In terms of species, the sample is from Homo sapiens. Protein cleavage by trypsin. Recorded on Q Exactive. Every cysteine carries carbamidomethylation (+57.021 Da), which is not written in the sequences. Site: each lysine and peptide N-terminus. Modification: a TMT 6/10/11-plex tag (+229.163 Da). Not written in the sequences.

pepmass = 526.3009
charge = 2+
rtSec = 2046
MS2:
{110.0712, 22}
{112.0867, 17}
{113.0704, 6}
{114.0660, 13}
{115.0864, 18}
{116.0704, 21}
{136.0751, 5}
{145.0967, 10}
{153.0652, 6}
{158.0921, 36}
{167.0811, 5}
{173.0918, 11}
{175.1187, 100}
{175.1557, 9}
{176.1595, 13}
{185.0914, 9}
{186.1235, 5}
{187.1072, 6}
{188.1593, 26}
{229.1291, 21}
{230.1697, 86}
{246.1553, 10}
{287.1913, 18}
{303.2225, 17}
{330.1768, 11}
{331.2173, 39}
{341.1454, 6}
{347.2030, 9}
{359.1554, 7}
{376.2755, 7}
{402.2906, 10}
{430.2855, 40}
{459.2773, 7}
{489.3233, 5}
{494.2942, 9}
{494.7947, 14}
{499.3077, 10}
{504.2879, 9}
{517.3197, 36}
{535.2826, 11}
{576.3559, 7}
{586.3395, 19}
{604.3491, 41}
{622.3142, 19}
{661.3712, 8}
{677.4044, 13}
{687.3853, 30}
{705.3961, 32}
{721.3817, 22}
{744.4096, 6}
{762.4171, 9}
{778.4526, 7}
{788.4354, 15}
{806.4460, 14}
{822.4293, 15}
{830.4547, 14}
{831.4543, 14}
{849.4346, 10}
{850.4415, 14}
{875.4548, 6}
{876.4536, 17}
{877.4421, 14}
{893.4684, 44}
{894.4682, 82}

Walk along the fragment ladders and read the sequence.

The precursor at m/z 526.3009 with charge 2+ has a neutral mass of 1050.587 Da.

We read the y series from the C-terminus, starting from water plus a proton (19.018):
y1 175.1187: +156.1009 = R
y2 246.1553: +71.0366 = A
y3 347.2030: +101.0477 = T
y5 535.2826: +188.0796 = maybe G + M, or S + T; order not shown
y6 622.3142: +87.0316 = S
y7 721.3817: +99.0675 = V
The last y ion falls 330.21 short of MH+, which corresponds to T with the terminal +229.16

b ions, from the N-terminus, starting at a proton (1.007):
b1 331.2173: +330.2100 = T with the terminal +229.16
b2 430.2855: +99.0682 = V
b3 517.3197: +87.0342 = S
b4 604.3491: +87.0294 = S
b5 705.3961: +101.0470 = T
b6 806.4460: +101.0499 = T
From the last b ion to the whole peptide (MH+, less water): 227.14 = maybe A + R, or L/I + N, or Q + V; order not shown

Sequence matched: TVSSTTAR (theoretical mass 1050.587 Da).

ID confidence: near certain, 99%
Annotation: immonium R-17 112.0867, internal-TA-28 145.0967, y1-17 158.0921, internal-TA 173.0918, y1 175.1187, internal-VS 187.1072, y2-17 229.1291, tag ion 230.1697, y2 246.1553, a1 303.2225, y3-17 330.1768, b1 331.2173, y3 347.2030, a2 402.2906, b2 430.2855, a3 489.3233, b3-18 499.3077, b3 517.3197, y5 535.2826, a4 576.3559, b4-18 586.3395, b4 604.3491, y6 622.3142, a5 677.4044, b5-18 687.3853, b5 705.3961, y7 721.3817, a6 778.4526, b6-18 788.4354, b6 806.4460